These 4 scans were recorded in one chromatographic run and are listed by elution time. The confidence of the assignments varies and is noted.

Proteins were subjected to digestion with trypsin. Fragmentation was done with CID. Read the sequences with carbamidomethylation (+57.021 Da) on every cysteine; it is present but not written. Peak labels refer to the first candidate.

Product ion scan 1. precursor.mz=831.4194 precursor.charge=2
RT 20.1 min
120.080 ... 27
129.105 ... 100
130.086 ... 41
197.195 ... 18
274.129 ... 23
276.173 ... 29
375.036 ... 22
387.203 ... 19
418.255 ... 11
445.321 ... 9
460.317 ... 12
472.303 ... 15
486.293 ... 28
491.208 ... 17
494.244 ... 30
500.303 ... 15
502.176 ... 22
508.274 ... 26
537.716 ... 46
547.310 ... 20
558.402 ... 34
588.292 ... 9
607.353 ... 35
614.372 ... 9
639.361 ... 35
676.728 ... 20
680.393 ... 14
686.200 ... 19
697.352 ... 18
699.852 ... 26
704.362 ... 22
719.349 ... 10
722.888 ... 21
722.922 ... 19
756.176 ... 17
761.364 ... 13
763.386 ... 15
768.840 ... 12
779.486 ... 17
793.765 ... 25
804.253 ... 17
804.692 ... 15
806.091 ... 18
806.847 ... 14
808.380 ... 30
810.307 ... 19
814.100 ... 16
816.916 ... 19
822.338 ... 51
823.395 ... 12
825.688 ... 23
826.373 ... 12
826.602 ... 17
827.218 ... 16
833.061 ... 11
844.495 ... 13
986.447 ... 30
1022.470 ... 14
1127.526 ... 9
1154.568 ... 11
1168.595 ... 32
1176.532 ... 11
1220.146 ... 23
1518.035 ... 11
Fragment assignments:
ion	m/z
y1-H2O	129.105
y1-NH3	130.086
y5	607.353
y10	1168.595
b4	494.244
F immonium	120.080
y4	508.274
y6-H2O	704.362
b10	1154.568
Suggested sequence: MSFKPVYSDVPIEK, carrying a sodium ion in place of a proton (+21.982 Da) at an undetermined site
Assignment confidence: 35%

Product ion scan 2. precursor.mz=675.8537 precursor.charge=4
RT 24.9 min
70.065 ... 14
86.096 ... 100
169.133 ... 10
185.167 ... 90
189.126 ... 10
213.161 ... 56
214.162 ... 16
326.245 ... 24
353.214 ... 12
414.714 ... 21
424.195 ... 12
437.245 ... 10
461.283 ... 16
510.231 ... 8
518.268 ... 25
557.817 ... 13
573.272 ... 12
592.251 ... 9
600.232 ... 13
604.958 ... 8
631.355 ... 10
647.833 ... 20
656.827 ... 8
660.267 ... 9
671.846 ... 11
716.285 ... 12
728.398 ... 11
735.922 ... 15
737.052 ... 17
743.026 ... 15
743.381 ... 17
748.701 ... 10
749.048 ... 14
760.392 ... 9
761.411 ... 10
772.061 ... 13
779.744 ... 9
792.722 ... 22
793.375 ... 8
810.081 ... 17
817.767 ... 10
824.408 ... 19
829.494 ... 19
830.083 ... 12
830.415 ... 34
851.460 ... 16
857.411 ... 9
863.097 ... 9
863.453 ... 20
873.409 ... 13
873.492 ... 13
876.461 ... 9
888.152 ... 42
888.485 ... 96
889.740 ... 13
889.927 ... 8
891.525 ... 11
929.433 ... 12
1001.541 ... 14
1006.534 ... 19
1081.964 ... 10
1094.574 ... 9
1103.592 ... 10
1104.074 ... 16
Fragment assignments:
ion	m/z
L/I immonium	86.096
a2	185.167
b2	213.161
y22^3 isotope	830.415
y5	518.268
b3	326.245
b9	1006.534
y7-NH3	743.381
y13^2	735.922
y9	1001.541
P immonium	70.065
y10^2	557.817
y8	873.492
y22^3	830.083
b8	891.525
y20^3	748.701
y8^2	437.245
y6	631.355
y23^3	863.097
y7	760.392
Suggested sequence: IVLMPVHTDADIDKIQLEIQAGSR and a potassium ion in place of a proton (+37.956 Da), position not fixed by the fragments
Assignment confidence: 90%

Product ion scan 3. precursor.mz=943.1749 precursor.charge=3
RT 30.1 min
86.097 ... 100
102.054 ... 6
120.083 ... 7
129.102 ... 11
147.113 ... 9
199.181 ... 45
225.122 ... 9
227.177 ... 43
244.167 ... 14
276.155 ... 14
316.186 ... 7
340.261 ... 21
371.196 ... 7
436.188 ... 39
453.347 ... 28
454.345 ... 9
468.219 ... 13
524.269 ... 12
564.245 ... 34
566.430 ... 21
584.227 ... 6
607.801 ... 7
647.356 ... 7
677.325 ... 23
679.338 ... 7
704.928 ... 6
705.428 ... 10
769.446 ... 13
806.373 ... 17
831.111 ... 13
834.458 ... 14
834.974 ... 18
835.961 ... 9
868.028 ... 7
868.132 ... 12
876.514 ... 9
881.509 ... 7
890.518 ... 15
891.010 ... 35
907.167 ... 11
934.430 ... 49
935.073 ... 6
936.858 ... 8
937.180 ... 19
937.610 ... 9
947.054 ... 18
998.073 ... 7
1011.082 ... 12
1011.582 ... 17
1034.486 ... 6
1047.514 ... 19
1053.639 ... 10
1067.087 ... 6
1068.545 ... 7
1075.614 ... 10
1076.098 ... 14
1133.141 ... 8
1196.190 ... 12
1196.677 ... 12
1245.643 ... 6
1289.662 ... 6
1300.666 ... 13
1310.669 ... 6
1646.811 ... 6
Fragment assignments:
ion	m/z
L/I immonium	86.097
y7	934.430
a2	199.181
b2	227.177
y3	436.188
y4	564.245
b4	453.347
y5	677.325
b3	340.261
b5	566.430
y8	1047.514
prec-NH3^3	937.180
b16^2	947.054
y6	806.373
b17^2 isotope	1011.582
b15^2	890.518
y2	276.155
y21^2	1300.666
b13^2	769.446
y8^2	524.269
b17^2	1011.082
b20^2	1196.190
y1-H2O	129.102
b18^2	1075.614
b12^2 isotope	705.428
y1	147.113
b8	937.610
prec-H2O^3	936.858
b15-H2O^2	881.509
int. LQE	371.196
b12^2	704.928
b18-NH3^2	1067.087
y10	1289.662
y13	1646.811
Suggested sequence: LLLLLQDKDKEVEELLQEIQCEK picked at isotope +1
Assignment confidence: 90%
Mods: only the fixed ones
Species: Equus caballus

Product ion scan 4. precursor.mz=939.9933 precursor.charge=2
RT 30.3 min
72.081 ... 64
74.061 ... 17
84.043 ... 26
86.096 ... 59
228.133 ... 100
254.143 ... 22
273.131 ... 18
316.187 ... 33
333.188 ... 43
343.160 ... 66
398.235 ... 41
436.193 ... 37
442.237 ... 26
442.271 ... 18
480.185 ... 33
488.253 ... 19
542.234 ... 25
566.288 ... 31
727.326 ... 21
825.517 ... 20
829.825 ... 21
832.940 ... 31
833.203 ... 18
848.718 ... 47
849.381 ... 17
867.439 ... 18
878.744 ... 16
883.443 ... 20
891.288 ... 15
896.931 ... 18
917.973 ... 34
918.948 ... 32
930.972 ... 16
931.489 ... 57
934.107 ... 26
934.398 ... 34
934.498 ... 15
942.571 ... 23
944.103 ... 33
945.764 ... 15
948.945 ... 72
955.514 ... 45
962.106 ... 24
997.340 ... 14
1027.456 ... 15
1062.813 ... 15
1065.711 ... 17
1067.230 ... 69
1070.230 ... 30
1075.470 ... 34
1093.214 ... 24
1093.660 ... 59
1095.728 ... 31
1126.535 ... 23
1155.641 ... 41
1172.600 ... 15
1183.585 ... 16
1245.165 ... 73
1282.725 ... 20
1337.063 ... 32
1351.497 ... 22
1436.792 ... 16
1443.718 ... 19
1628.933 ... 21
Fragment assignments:
ion	m/z
int. DVQ	343.160
V immonium	72.081
L/I immonium	86.096
b10	1093.660
prec-NH3^2	931.489
y2	333.188
int. QLAE[+37.9559]	480.185
y14^2	832.940
b4	442.237
Q-NH3 immonium	84.043
y9	1126.535
T immonium	74.061
prec-H2O^2	930.972
y8	1027.456
Suggested sequence: VDVQLVVVQLAETNWK and a potassium ion in place of a proton (+37.956 Da), position not fixed by the fragments
Assignment confidence: 30%